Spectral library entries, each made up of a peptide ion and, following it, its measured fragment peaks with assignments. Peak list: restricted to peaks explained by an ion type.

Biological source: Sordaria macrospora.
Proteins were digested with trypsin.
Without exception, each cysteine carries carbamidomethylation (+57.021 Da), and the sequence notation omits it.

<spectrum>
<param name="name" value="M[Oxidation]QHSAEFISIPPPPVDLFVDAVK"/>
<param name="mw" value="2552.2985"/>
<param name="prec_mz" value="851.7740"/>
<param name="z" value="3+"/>
<MZ>195.112 246.182 317.219 409.208 413.159 432.239 500.194 506.262 571.226 603.314 636.274 700.272 791.470 819.344 847.340 906.489 960.425 983.453 1029.445 1047.459 1102.611 1142.526 1160.538 1199.667 1296.724 1393.773</MZ>
<relInt>34 16 27 14 22 23 16 15 36 33 10 139 55 18 232 37 127 18 470 134 85 191 43 637 316 999</relInt>
<annotation>"int(PP)" "y_2" "y_3" "int(PPVD)" "b_3" "y_4" "b_4" "int(PPPVD)" "b_5" "int(PPPPVD)" "b_6-CH4SO" "b_6" "y_7" "a_7" "b_7" "y_8" "b_8" "b_9-CH4SO" "b_9-H2O" "b_9" "y_10" "b_10-H2O" "b_10" "y_11" "y_12" "y_13"</annotation>
</spectrum>
Assignment confidence: 99%

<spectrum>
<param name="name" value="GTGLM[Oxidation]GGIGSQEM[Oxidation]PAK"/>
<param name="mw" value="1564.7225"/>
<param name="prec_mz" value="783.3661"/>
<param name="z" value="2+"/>
<MZ>129.102 130.086 143.118 147.113 171.112 198.087 205.064 216.098 262.087 301.187 311.171 315.203 318.147 329.181 398.240 412.219 448.224 458.208 462.239 476.217 508.252 515.227 526.263 572.249 591.281 639.341 685.337 774.368 799.395 806.370 845.376 863.393 912.482 969.497 976.474 1026.518 1033.500 1072.500 1090.518 1173.555 1237.555</MZ>
<relInt>147 61 58 134 35 236 76 75 67 221 38 573 56 112 75 187 76 114 144 70 43 45 47 101 75 63 176 106 486 134 62 999 116 133 169 533 251 44 885 330 276</relInt>
<annotation>"y_1-H2O" "y_1-NH3" "int(GL-CO)" "y_1" "int(GL)" "b_3-H2O" "int(M[Oxidation]G)" "b_3" "int(M[Oxidation]GG)" "a_4" "b_4-H2O" "y_3" "int(GLM[Oxidation])" "b_4" "y_4-CH4SO" "b_5-CH4SO" "a_5" "b_5-H2O" "y_4" "b_5" "y_10-H2O²⁺" "b_6-H2O" "b_7-CH4SO" "b_7-H2O" "y_5" "b_8-CH4SO" "b_8-H2O" "p-H2O²⁺" "y_8-CH4SO" "y_7" "y_8-H2O" "y_8" "y_9-CH4SO" "y_10-CH4SO" "y_9" "y_11-CH4SO" "y_10" "y_11-H2O" "y_11" "y_12-CH4SO" "y_12"</annotation>
</spectrum>
Assignment confidence: 99%

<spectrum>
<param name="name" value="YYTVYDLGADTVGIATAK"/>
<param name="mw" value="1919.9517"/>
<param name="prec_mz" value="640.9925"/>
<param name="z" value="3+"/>
<MZ>143.118 147.113 171.113 201.124 217.082 218.149 229.120 242.150 244.093 279.096 299.138 319.197 327.133 343.197 357.177 390.236 410.169 428.181 503.317 509.239 527.248 542.326 560.340 659.410 760.453 787.323 805.340 857.478 875.472 946.520 985.535 986.521 1003.535</MZ>
<relInt>26 73 42 126 21 117 37 23 44 80 408 163 221 21 55 191 156 136 85 85 49 24 999 264 147 27 43 31 204 48 48 34 149</relInt>
<annotation>"int(LG-CO)" "y_1" "int(LG)" "y_2-NH3" "int(DT)" "y_2" "int(DL)" "int(LGA)" "int(GAD)" "int(YD)" "a_2" "y_3" "b_2" "int(GIAT)" "int(DLGA)" "y_4" "b_3-H2O" "b_3" "y_5" "b_4-H2O" "b_4" "y_6-H2O" "y_6" "y_7" "y_8" "b_6-H2O" "b_6" "y_9-H2O" "y_9" "y_10" "y_11-H2O" "y_11-NH3" "y_11"</annotation>
</spectrum>
Assignment confidence: 99%